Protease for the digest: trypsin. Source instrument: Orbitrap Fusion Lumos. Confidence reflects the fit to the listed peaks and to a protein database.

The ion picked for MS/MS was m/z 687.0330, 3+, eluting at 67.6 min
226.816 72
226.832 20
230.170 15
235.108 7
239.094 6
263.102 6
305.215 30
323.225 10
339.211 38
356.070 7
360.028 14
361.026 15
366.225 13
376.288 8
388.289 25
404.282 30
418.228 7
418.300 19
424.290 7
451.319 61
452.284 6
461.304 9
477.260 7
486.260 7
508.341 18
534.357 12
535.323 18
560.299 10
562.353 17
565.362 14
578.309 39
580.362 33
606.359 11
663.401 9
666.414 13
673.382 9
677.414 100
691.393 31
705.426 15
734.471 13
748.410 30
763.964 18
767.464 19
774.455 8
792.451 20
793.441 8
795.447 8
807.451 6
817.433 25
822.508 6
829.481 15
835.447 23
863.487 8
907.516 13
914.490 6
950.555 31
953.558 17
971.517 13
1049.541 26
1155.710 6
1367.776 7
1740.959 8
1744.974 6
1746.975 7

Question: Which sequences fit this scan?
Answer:
1. [TMTpro]-GESIGSVDFADPEK[TMTpro], almost certain

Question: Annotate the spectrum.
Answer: int. DF-CO at 235.108; int. DF at 263.102; tag ion at 305.215; y3++ at 339.211; y1 at 451.319; b3-H2O at 560.299; y2-H2O at 562.353; b3 at 578.309; y2 at 580.362; a4 at 663.401; b4-H2O at 673.382; y3 at 677.414; b4 at 691.393; b5 at 748.410; a6 at 807.451; b6-H2O at 817.433; b6 at 835.447; b8 at 1049.541

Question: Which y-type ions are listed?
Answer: y1, y2 and y3.

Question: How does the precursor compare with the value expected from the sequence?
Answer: +0.3 ppm, based on a calculated m/z of 687.0328.

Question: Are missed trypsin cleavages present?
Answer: No missed sites.